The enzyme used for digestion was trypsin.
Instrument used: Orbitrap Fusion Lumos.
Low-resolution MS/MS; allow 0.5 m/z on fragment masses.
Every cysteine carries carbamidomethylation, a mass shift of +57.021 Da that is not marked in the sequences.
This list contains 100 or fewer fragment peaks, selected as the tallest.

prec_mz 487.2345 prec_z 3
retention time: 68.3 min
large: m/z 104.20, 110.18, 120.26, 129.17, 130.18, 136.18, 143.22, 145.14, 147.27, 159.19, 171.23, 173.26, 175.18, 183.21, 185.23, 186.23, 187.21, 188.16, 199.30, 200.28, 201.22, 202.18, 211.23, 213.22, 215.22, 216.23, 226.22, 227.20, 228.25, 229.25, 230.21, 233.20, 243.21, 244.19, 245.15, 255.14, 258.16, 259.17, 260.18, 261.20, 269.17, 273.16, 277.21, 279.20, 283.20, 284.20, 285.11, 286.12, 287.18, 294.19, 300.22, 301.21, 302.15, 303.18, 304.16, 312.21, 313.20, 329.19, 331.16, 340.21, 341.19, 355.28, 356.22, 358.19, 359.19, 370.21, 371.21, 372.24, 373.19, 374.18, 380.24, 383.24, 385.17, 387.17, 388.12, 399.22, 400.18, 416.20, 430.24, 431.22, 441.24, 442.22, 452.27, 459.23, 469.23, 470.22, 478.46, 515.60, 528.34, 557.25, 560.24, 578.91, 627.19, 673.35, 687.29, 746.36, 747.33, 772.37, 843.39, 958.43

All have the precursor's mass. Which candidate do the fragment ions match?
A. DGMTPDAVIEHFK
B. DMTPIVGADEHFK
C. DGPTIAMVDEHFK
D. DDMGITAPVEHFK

DGMTPDAVIEHFK, option A. Matched b and y ions per candidate: 14 for A, 8 for B, 8 for C and 5 for D.

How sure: firm
Peak labels: y1+ 147.27; y2+ 294.19; y3+ 431.22; y4+ 560.24; y5+ 673.35; y6+ 772.37; y7+ 843.39; y8+ 958.43; y9++ 528.34; y10++ 578.91; a2+ 145.14; y6++ or b4-H2O+ 387.17; M immonium 104.20; H immonium 110.18; F immonium 120.26